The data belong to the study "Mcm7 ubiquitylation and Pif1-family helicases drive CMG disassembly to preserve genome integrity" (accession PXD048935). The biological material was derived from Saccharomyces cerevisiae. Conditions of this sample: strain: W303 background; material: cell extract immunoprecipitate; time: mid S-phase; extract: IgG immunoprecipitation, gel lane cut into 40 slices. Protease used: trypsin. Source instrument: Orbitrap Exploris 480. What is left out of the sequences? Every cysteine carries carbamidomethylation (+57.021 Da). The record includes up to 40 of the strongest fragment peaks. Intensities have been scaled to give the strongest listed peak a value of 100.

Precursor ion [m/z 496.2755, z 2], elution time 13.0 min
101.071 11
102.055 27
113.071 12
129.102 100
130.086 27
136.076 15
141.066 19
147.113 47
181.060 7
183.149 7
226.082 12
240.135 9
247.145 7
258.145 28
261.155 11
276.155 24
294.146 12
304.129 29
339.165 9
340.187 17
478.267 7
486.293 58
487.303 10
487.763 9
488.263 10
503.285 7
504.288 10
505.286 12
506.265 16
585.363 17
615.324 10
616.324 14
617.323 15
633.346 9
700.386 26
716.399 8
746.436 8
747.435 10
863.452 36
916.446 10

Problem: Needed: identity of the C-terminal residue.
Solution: K (lysine).

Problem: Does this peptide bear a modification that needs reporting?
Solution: None.

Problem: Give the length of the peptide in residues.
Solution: 8 residues in total.

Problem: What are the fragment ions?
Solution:
m/z 147.113: y1 +K
m/z 276.155: y2 +E
m/z 486.293: y4 +PI
m/z 585.363: y5 +V
m/z 700.386: y6 +D
m/z 863.452: y7 +Y
m/z 506.265: b4
m/z 716.399: b6 +PI
m/z 129.102: y1-H2O
m/z 130.086: y1-NH3
m/z 258.145: y2-H2O
m/z 478.267: a4
m/z 487.763: parent-NH3^2
m/z 340.187: int PIE
m/z 102.055: Imm-E
m/z 136.076: Imm-Y
m/z 488.263: parent-NH3^2 isotope

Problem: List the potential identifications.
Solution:
1. KYDVPIEK | 99%

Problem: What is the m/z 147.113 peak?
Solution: The signal at m/z 147.113 corresponds to y1, namely the last residue (K), charge 1+.

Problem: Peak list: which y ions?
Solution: y1, y2, y4, y5, y6 and y7.

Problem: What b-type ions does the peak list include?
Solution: b4 and b6.